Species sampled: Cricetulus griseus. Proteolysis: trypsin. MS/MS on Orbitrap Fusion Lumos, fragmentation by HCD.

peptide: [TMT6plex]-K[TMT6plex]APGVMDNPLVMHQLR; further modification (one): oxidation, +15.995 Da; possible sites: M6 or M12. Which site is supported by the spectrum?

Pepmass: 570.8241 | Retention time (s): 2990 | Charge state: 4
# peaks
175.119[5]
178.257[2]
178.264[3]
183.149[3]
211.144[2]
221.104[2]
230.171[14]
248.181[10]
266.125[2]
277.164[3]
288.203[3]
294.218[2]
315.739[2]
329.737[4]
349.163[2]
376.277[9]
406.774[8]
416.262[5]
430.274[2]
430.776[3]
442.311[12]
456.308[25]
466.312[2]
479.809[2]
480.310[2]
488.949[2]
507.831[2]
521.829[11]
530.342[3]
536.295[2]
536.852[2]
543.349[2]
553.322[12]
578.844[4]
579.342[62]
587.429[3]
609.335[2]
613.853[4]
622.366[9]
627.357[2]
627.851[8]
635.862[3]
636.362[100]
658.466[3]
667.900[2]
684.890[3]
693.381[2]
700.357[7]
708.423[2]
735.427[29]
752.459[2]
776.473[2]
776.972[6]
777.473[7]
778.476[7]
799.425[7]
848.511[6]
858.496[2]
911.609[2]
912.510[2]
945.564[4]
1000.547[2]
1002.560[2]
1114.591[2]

The site is M12: [TMT6plex]-K[TMT6plex]APGVMDNPLVM[Oxidation]HQLR. A fit to b6++ at 521.829, b7++ at 579.342 and b8++ at 636.362 is obtained with M12 and not with M6.

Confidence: 99%
What each peak is: y1 at 175.119 | y2 at 288.203 | y3 at 416.262 | y4 at 553.322 | y4++ at 277.164 | y5 at 700.357 | y6 at 799.425 | y7 at 912.510 | b1 at 587.429 | b1++ at 294.218 | b2 at 658.466 | b2++ at 329.737 | b4++ at 406.774 | b5 at 911.609 | b5++ at 456.308 | b6++ at 521.829 | b7++ at 579.342 | b8++ at 636.362 | b9++ at 684.890 | y4-NH3 at 536.295 | y6-CH4SO at 735.427 | y7-CH4SO at 848.511 | y8-CH4SO at 945.564 | b8-H2O++ at 627.357 | b8-NH3++ at 627.851 | internal-PL-CO at 183.149 | internal-PL at 211.144 | internal-HQ at 266.125 | cleaved tag at 230.171